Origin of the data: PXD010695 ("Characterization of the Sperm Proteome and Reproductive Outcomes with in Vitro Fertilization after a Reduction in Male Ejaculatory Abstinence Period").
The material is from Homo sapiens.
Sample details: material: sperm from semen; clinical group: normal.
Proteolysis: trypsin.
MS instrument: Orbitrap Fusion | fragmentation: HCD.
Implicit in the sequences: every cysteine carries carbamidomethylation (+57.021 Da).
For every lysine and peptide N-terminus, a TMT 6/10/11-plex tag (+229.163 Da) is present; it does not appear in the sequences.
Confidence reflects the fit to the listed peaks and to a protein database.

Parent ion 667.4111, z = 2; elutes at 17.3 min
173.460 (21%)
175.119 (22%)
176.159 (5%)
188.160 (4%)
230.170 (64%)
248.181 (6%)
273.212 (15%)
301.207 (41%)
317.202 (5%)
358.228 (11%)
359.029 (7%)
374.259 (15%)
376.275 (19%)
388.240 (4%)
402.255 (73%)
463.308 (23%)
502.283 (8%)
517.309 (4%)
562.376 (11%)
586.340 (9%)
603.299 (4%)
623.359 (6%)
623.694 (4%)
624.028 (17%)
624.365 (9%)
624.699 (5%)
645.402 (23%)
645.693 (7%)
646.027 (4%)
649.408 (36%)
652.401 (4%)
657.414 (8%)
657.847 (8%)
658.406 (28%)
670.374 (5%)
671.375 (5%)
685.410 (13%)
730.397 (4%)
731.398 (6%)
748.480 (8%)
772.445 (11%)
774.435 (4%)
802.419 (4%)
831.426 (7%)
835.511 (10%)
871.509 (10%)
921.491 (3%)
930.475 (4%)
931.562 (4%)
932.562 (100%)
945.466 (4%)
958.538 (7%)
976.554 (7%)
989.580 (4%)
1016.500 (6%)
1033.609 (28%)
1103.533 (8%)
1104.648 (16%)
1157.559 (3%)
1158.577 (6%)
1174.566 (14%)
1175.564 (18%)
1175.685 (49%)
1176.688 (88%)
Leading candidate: ATPSVSVSK
Probability correct: 0.99
Modifications: only the fixed ones | Precursor error: +4.3 ppm | Explained intensity: 54% | Source protein: Lipopolysaccharide-responsive and beige-like anchor protein (LRBA, P50851) | Location: 1666-1674 | Organism: Homo sapiens | Measured neutral mass: 1332.808 Da
Labelled peaks:
* 230.170 = tag ion
* 273.212 = a1
* 301.207 = b1
* 374.259 = a2
* 376.275 = y1
* 402.255 = b2
* 463.308 = y2
* 517.309 = y8^2+
* 562.376 = y3
* 586.340 = b4
* 649.408 = y4
* 657.414 = a5
* 658.406 = prec-H2O^2+
* 685.410 = b5
* 748.480 = y5
* 772.445 = b6
* 835.511 = y6
* 871.509 = b7
* 932.562 = y7
* 958.538 = b8
* 1033.609 = y8